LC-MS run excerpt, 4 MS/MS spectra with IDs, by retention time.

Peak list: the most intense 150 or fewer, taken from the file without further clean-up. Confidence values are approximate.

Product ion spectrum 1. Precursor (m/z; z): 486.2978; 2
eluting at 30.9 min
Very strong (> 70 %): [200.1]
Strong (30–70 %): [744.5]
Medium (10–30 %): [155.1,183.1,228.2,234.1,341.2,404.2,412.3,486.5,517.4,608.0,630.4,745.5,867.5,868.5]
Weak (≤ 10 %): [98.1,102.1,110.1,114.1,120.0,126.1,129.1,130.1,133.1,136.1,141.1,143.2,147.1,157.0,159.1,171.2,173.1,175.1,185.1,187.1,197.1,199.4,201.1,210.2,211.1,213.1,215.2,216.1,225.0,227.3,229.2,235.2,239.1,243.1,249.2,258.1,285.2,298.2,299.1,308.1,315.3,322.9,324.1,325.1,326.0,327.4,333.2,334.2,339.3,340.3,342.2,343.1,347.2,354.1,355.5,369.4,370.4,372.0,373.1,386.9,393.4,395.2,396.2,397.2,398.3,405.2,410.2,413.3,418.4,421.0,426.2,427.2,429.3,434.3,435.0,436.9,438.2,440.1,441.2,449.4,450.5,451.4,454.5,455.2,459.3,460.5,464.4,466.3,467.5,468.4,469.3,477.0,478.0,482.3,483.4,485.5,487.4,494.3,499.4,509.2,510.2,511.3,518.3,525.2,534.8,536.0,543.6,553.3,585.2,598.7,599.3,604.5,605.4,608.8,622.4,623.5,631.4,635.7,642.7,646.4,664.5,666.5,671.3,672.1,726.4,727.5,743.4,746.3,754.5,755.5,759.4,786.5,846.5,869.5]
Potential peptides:
1. NINLLAVSK	0.99
Peak labels:
| m/z | ion |
|---|---|
| 129.1 | y1-H2O |
| 147.1 | y1 |
| 200.1 | a2 |
| 211.1 | b2-NH3 |
| 228.2 | b2 |
| 234.1 | y2 |
| 324.1 | b3-H2O |
| 333.2 | y3 |
| 404.2 | y4 |
| 405.2 | y4 13C |
| 455.2 | b4 |
| 517.4 | y5 |
| 518.3 | y5 13C |
| 630.4 | y6 |
| 631.4 | y6 13C |
| 744.5 | y7 |
| 745.5 | y7 13C |

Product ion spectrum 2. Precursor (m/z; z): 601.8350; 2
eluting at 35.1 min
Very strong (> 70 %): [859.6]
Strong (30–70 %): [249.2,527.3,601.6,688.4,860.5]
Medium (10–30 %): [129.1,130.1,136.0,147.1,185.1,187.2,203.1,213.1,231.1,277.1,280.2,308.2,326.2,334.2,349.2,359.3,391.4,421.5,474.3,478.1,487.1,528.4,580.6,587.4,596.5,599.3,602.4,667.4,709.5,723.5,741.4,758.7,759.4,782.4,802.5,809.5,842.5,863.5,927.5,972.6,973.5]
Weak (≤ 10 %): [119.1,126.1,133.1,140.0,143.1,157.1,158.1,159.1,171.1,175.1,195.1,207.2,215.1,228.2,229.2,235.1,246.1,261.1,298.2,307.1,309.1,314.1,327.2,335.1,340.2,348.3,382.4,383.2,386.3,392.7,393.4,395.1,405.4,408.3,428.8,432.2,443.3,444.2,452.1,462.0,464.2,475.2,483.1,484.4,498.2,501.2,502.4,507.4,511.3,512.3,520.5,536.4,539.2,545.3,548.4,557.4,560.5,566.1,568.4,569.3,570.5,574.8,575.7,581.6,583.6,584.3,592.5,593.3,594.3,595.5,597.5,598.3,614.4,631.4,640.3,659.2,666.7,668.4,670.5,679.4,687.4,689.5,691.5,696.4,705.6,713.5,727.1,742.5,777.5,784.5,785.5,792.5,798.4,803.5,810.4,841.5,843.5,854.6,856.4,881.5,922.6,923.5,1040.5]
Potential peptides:
1. ETIGNTLDLVK	0.99
Peak labels:
| m/z | ion |
|---|---|
| 129.1 | y1-H2O |
| 147.1 | y1 |
| 203.1 | a2 |
| 213.1 | b2-H2O |
| 228.2 | y2-H2O |
| 231.1 | b2 |
| 246.1 | y2 |
| 326.2 | b3-H2O |
| 359.3 | y3 |
| 383.2 | b4-H2O |
| 474.3 | y4 |
| 475.2 | y4 13C |
| 498.2 | b5-NH3 |
| 569.3 | y5-H2O |
| 587.4 | y5 |
| 598.3 | b6-H2O |
| 599.3 | b6-NH3 |
| 688.4 | y6 |
| 689.5 | y6 13C |
| 785.5 | y7-NH3 |
| 802.5 | y7 |
| 803.5 | y7 13C |
| 841.5 | y8-H2O |
| 842.5 | y8-NH3 |
| 843.5 | y8-NH3 13C |
| 859.6 | y8 |
| 860.5 | y8 13C |
| 972.6 | y9 |
| 973.5 | y9 13C |

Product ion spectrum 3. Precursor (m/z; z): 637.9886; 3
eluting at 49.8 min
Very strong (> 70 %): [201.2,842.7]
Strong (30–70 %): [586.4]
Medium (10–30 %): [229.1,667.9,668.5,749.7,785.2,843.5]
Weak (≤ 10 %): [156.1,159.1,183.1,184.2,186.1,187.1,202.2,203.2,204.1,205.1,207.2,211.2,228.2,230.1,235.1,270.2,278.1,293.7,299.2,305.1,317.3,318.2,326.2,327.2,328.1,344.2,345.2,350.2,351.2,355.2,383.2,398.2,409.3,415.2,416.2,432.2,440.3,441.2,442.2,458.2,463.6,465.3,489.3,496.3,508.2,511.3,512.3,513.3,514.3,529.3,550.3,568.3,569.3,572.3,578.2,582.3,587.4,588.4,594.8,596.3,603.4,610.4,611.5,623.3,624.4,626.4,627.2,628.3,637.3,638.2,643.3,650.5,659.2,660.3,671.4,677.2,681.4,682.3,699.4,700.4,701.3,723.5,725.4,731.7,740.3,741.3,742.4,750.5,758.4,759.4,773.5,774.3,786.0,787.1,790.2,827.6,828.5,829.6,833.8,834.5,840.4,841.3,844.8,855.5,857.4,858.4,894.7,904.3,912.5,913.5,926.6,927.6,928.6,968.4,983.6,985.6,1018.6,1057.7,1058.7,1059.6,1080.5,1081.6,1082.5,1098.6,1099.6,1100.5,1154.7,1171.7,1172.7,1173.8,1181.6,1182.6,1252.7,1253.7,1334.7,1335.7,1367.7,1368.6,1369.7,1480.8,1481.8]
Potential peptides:
1. DIDAYYNMVKLPGDIGK	0.99
Peak labels:
| m/z | ion |
|---|---|
| 187.1 | y2-NH3 |
| 201.2 | a2 |
| 204.1 | y2 |
| 229.1 | b2 |
| 317.3 | y3 |
| 344.2 | b3 |
| 350.2 | y7²⁺ |
| 415.2 | b4 |
| 416.2 | b4 13C |
| 586.4 | y6 or y11²⁺ |
| 667.9 | y12²⁺ |
| 699.4 | y7 |
| 700.4 | y7 13C |
| 741.3 | b6 |
| 742.4 | b6 13C |
| 749.7 | y13²⁺ |
| 785.2 | y14²⁺ |
| 827.6 | y8 |
| 828.5 | y8 13C |
| 842.7 | y15²⁺ |
| 926.6 | y9 |
| 927.6 | y9 13C |
| 1057.7 | y10 |
| 1058.7 | y10 13C |
| 1171.7 | y11 |
| 1172.7 | y11 13C |
| 1334.7 | y12 |
| 1335.7 | y12 13C |

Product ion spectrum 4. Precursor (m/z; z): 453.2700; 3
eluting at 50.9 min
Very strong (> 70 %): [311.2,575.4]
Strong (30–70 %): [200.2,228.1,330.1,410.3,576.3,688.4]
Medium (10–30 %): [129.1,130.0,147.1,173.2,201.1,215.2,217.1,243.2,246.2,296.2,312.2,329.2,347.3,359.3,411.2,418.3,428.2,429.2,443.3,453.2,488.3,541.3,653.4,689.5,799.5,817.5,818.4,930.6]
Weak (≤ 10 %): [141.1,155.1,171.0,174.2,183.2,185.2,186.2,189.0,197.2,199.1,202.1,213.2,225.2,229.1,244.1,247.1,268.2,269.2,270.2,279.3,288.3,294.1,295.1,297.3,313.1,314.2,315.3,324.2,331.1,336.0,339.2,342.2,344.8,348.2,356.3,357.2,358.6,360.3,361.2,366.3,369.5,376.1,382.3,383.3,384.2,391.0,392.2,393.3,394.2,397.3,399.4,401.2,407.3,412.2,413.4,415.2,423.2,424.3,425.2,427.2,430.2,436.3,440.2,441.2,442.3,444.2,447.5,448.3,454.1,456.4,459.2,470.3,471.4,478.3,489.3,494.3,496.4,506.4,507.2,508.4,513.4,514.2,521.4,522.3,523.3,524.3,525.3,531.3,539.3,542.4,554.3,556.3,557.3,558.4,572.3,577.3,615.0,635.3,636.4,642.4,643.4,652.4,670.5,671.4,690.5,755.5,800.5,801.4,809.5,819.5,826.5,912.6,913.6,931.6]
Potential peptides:
1. NLTVLELSELVK	0.99
Peak labels:
| m/z | ion |
|---|---|
| 129.1 | y1-H2O |
| 147.1 | y1 |
| 200.2 | a2 |
| 228.1 | b2 |
| 246.2 | y2 |
| 311.2 | b3-H2O |
| 329.2 | b3 |
| 344.8 | y6²⁺ |
| 359.3 | y3 |
| 360.3 | y3 13C |
| 410.3 | b4-H2O |
| 428.2 | b4 |
| 470.3 | y4-H2O |
| 488.3 | y4 |
| 489.3 | y4 13C |
| 523.3 | b5-H2O |
| 524.3 | b5-NH3 |
| 525.3 | b5-NH3 13C |
| 541.3 | b5 |
| 575.4 | y5 |
| 576.3 | y5 13C |
| 670.5 | b6 or y6-H2O |
| 688.4 | y6 |
| 689.5 | y6 13C |
| 817.5 | y7 |
| 818.4 | y7 13C |
| 930.6 | y8 |
| 931.6 | y8 13C |

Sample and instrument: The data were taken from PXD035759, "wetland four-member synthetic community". Conditions of this sample: organism: Ruminiclostridium cellulolyticum + Desulfovibrio vulgaris + Methanospirillum hungatei + Methanosaeta concilii; strain: H10 + Hildenborough + JF-1 + GP6; material: cells (quad-culture cell pellet); medium: modified VM medium with 10 g/L cellulose. Proteins were subjected to digestion with trypsin. Spectra were acquired by HCD fragmentation; the instrument was LTQ Orbitrap Elite. The fragment scans are low resolution (about ±0.5 m/z).